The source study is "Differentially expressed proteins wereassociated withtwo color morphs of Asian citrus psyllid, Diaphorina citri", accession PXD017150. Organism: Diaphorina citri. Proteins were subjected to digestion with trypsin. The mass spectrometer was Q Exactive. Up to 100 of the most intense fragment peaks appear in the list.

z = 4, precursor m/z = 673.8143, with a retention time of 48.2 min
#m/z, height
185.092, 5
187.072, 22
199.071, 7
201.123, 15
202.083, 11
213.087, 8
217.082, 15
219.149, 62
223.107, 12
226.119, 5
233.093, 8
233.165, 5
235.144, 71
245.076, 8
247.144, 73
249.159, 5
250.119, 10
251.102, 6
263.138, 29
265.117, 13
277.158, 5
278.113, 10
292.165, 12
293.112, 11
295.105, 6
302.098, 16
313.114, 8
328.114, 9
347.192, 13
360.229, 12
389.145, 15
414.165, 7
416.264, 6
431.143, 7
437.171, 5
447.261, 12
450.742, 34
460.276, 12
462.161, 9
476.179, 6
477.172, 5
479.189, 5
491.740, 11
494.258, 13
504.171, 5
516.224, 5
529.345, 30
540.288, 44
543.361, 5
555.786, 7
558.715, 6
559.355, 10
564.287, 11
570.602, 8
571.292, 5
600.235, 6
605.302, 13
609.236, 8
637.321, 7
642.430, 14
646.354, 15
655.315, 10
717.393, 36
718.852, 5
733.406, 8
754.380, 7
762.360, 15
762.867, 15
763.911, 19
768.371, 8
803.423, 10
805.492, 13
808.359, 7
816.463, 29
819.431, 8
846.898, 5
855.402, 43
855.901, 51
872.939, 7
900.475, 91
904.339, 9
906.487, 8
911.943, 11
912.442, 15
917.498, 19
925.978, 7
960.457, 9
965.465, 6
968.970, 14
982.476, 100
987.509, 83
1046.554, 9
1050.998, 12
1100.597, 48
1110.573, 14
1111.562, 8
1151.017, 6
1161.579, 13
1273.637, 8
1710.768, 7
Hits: {"VYESNYNIGESYYKPMVDHLDR": 0.99}
Formula: C120H174N30O39S; Monoisotopic mass: 2691.2275 Da; Precursor mass error: +0.2 ppm; Intensity explained: 32%; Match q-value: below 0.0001; Taxon: Diaphorina citri; Measured neutral mass: 2691.228 Da
Explained peaks:
y8	982.476
a2	235.144
y14(2+) M+1	855.901
y4	540.288
y14(2+)	855.402
b2	263.138
y12(2+) M+1	762.867
y15(2+) M+1	912.442
y12(2+)	762.360
y16(2+)	968.970
y9	1110.573
y8(2+)	491.740
y15(2+)	911.943
y5	655.315
y16-NH3(2+)	960.457
y14(3+)	570.602
y10	1273.637
y6	754.380
b14	1710.768
y9(2+)	555.786
y10(2+)	637.321
int SYY	414.165
y19(2+)	1151.017
y14-NH3(2+)	846.898
int SNYN	479.189
y11(2+)	718.852